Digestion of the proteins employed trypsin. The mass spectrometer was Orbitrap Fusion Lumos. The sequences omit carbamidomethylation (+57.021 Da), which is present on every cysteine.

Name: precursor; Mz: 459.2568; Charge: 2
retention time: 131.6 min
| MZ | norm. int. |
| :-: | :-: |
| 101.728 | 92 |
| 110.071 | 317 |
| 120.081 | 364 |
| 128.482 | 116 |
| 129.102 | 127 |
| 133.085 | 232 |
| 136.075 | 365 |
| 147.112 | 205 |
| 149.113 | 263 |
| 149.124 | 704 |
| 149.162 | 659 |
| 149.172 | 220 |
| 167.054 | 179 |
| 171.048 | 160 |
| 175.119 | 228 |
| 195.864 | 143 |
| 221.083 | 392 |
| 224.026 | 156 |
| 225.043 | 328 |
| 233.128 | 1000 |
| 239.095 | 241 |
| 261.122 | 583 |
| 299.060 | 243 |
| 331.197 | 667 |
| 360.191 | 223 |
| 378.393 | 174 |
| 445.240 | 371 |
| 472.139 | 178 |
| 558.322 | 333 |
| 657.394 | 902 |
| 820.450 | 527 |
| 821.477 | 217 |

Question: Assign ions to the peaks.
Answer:
| m/z | ion |
|---|---|
| 233.128 | a2 |
| 657.394 | y6 |
| 331.197 | y3 |
| 261.122 | b2 |
| 820.450 | y7 |
| 445.240 | y4 |
| 136.075 | immonium Y |
| 558.322 | y5 |
| 360.191 | b3 |
| 147.112 | y1 |
| 129.102 | y1-H2O |

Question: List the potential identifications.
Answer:
- PYVLNPSK [99%]

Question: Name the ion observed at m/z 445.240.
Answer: It is y4 at m/z 445.240: the last 4 residues (NPSK), charge 1+.

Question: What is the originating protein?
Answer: Atlastin-3 (ATL3, Q6DD88), residues 298 to 305.

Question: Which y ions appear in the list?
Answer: y1, y3, y4, y5, y6 and y7.

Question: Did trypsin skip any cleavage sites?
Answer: No site was missed.